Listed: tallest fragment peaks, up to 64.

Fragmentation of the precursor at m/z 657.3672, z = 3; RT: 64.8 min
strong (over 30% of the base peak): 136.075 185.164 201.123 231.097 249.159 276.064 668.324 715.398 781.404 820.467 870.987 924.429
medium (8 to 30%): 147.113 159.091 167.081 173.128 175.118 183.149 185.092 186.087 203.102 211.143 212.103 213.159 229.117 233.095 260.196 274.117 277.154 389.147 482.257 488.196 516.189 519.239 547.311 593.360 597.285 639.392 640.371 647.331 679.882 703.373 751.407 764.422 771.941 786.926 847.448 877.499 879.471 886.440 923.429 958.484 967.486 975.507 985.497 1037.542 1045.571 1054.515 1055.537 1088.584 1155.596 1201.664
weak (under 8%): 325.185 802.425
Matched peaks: {"147.113": "y1", "185.164": "a2", "213.159": "b2", "519.239": "y5", "647.331": "y6", "751.407": "y14++", "786.926": "y15++", "847.448": "y8", "879.471": "y17++", "958.484": "y9-NH3", "975.507": "y9", "1088.584": "y10", "1201.664": "y11"}
Likeliest peptide: IVGQATAQLIQSIKGDAEK
Probability: 99%
Mods: none | Chemical formula: C85H148N24O29 | Cleavages seen: 10 of 18 | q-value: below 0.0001 | Protein: Talin-1 (A0A7M7H5R8) | Protein positions: 852-870 | Precursor neutral mass: 1969.080 Da

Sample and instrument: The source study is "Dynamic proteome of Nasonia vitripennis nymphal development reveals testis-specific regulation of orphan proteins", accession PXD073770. Source species: Nasonia vitripennis. Cleavage enzyme: trypsin. The instrument in this experiment was Q Exactive HF.